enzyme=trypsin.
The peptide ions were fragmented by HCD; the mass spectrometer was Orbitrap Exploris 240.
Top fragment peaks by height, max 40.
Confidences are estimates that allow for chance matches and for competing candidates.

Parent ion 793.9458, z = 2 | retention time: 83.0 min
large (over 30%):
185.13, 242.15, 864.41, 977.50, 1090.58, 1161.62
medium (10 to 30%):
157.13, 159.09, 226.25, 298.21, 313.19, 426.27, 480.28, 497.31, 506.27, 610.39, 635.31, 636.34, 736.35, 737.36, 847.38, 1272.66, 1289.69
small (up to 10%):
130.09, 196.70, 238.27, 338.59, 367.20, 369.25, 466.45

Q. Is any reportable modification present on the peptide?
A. No, nothing to report.

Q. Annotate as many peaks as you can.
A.
* 506.27 = y4
* 635.31 = y5 +E
* 736.35 = y6 +T
* 864.41 = y7 +Q
* 977.50 = y8 +L
* 1090.58 = y9 +I
* 1161.62 = y10 +A
* 1289.69 = y11 +Q
* 185.13 = b2 +AL
* 298.21 = b3 +L
* 426.27 = b4 +Q
* 497.31 = b5 +A
* 610.39 = b6 +I
* 130.09 = y1-NH3
* 847.38 = y7-NH3
* 1272.66 = y11-NH3
* 636.34 = y11-H2O²⁺
* 480.28 = b5-NH3
* 157.13 = a2
* 242.15 = int. LQ
* 313.19 = int. LQA

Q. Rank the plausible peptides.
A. ALLQAILQTEDMLK (0.99)

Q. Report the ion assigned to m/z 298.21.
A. m/z 298.21, ion b3, the first 3 residues (ALL), charge 1+.

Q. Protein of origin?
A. Desmoplakin (DSP, P15924), residues 772 to 785.

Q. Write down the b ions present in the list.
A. b2, b3, b4, b5 and b6.

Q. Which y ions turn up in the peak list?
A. y4, y5, y6, y7, y8, y9, y10 and y11.